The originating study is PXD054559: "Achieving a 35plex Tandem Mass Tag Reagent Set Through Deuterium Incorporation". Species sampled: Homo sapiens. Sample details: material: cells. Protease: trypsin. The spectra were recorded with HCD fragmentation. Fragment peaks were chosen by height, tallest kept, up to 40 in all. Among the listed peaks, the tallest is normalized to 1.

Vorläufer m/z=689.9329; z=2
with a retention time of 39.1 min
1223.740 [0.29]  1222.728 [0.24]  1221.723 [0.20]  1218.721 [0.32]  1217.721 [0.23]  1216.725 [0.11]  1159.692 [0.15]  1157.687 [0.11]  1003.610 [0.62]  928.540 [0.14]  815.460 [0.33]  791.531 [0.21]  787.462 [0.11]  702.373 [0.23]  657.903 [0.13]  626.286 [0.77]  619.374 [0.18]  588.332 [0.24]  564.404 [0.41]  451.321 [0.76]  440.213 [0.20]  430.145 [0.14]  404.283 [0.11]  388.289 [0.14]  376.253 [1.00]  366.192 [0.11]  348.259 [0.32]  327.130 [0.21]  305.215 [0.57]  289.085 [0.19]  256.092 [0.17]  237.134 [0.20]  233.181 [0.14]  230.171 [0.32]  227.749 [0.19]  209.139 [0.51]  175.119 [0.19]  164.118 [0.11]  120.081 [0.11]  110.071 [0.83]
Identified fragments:
305.215: cleaved tag
327.130: int. PDN
348.259: a(1)
376.253: b(1)
440.213: int. PDNI
451.321: y(1)
564.404: y(2)
588.332: b(3)
702.373: b(4)
787.462: a(5)
791.531: y(4)
815.460: b(5)
928.540: b(6)
1003.610: y(6)
Peptide matches: {"(tmtpro)-APDNIIK(tmtpro)": 0.95}
Mods: a TMTpro tag on the N-terminus and a TMTpro tag on K7; Theoretical neutral mass: 1377.8477 Da; Mass error: +2.6 ppm; Bond coverage: 5 of 6; Observed mass: 1377.851 Da